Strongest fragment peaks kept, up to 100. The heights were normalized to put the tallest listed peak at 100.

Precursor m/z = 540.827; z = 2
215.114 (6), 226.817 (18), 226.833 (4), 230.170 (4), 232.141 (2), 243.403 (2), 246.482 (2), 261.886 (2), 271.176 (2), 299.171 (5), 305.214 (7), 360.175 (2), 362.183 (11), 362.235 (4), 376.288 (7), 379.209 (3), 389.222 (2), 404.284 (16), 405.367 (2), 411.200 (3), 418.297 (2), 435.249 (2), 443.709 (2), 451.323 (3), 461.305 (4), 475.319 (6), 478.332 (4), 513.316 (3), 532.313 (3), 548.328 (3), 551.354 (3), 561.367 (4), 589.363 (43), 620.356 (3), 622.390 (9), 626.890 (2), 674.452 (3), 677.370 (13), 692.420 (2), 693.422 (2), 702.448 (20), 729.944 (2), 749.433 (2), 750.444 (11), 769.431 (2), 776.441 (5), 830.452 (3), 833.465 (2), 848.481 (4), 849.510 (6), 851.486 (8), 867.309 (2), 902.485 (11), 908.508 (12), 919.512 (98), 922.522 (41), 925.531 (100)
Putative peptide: [+304.2071]-VGQIFGR
Match probability: 98%
Modified residues: a TMTpro tag on the N-terminus | Monoisotopic mass: 1079.6412 Da | Bond coverage: 5 of 6 | Protein: Glutathione-regulated K+ efflux antiporter (Bd0658, Q6MQ29) | Position in protein: 458-464 | Precursor neutral mass: 1079.639 Da
Assignments: 215.11 y2-NH3, 232.14 y2, 299.17 int. GQI, 305.21 whole tag, 362.18 y3-NH3, 376.29 a1, 379.21 y3, 404.28 b1, 461.31 b2, 532.31 precursor-NH3++, 561.37 a3, 589.36 b3, 620.36 y5, 674.45 a4, 677.37 y6, 702.45 b4, 849.51 b5

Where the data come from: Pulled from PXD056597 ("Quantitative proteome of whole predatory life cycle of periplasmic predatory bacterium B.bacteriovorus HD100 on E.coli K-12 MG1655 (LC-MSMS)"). Sample from Bdellovibrio bacteriovorus HD100. Conditions of this sample: strain: HD100 and K-12 MG1655; material: cell pellet; genotype: wild type; medium: Ca/HEPES buffer. Protease for the digest: trypsin. Acquired on Orbitrap Fusion Lumos.